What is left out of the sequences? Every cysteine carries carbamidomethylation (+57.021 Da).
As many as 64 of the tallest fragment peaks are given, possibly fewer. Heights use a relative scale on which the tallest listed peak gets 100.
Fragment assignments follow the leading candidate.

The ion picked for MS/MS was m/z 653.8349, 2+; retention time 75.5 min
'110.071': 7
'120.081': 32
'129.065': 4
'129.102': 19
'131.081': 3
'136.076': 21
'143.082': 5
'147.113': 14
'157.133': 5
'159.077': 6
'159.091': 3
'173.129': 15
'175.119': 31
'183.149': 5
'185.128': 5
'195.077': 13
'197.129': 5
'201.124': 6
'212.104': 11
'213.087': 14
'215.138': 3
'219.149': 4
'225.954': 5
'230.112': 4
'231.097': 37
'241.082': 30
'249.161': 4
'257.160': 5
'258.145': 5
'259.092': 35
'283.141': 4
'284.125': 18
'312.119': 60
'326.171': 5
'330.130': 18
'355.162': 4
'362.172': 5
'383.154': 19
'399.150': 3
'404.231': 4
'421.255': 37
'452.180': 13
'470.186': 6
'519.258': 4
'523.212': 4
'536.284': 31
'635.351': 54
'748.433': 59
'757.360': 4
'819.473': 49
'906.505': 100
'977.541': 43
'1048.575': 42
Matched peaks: 175.119 (y1 +R), 421.255 (y3 +FV), 536.284 (y4 +D), 635.351 (y5 +V), 748.433 (y6 +I), 819.473 (y7 +A), 906.505 (y8 +S), 977.541 (y9 +A), 1048.575 (y10 +A), 259.092 (b2 +EE), 330.130 (b3 +A), 257.160 (y2-NH3), 404.231 (y3-NH3), 519.258 (y4-NH3), 241.082 (b2-H2O), 312.119 (b3-H2O), 383.154 (b4-H2O), 470.186 (b5-H2O), 231.097 (a2), 131.081 (internal-AS-CO), 143.082 (internal-AA), 157.133 (internal-AI-CO), 159.077 (internal-AS), 185.128 (internal-AI), 212.104 (internal-AAS-H2O), 230.112 (internal-AAS), 362.172 (internal-VDF), 120.081 (F immonium)
Suggested sequence: EEAASAIVDFVR (confidence 0.99)
Modified residues: none
Chemical formula: C57H91N15O20
Theoretical neutral mass: 1305.6565 Da
Backbone bonds with an ion: 9 of 11
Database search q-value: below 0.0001
Protein's organism: Solanum lycopersicum

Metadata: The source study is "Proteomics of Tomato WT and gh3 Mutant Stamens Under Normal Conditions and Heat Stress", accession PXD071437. Source organism: Solanum lycopersicum. Experimental condition: strain: Micro-Tom; material: stamens from 10 mm floral buds. The digestion used trypsin. Instrument: Q Exactive.